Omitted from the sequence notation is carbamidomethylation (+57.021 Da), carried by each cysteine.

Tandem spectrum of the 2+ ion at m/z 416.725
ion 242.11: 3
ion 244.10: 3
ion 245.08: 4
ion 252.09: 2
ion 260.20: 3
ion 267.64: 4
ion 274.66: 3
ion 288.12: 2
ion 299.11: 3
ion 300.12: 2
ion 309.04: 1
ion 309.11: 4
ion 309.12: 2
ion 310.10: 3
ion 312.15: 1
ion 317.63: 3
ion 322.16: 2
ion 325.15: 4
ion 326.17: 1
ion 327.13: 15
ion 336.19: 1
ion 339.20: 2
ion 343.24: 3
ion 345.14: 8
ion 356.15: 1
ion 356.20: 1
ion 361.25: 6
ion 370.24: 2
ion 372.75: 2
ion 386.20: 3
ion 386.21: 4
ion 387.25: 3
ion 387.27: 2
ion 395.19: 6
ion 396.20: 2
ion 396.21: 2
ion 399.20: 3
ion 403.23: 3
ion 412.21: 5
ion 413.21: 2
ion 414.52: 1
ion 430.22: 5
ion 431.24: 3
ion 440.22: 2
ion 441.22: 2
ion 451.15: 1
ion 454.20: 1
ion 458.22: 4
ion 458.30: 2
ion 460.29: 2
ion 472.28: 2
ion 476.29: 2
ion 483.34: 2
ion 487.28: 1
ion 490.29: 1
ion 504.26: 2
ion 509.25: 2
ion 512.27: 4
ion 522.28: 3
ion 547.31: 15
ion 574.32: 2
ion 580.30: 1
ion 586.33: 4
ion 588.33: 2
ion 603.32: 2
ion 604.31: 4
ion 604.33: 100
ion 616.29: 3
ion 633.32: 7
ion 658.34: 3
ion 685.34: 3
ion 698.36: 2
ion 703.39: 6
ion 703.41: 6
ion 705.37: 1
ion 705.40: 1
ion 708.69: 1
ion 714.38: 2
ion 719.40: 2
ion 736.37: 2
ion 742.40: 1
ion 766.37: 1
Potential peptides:
1) EVGGETLK (99%)
Chemical formula: C35H61N9O14
Share of listed intensity explained: 46%
Precursor neutral mass: 831.435 Da
Peaks accounted for: int GGE (244.10); y2 (260.20); int GET (288.12); b4-H2O (325.15); y3-H2O (343.24); int GGET (345.14); y3 (361.25); b5-H2O (454.20); y4-H2O (472.28); y4 (490.29); y5 (547.31); y6-H2O (586.33); y6 (604.33); y7 (703.39)

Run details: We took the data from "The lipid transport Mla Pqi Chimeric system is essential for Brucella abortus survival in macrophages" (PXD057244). The biological material was derived from Brucella abortus. Conditions of this sample: material: cell lysate; extract: Strep-tag affinity pull-down of MpcA (MagStrep XT beads). Proteolytic enzyme: trypsin. The mass spectrometer used for acquisition was timsTOF Pro.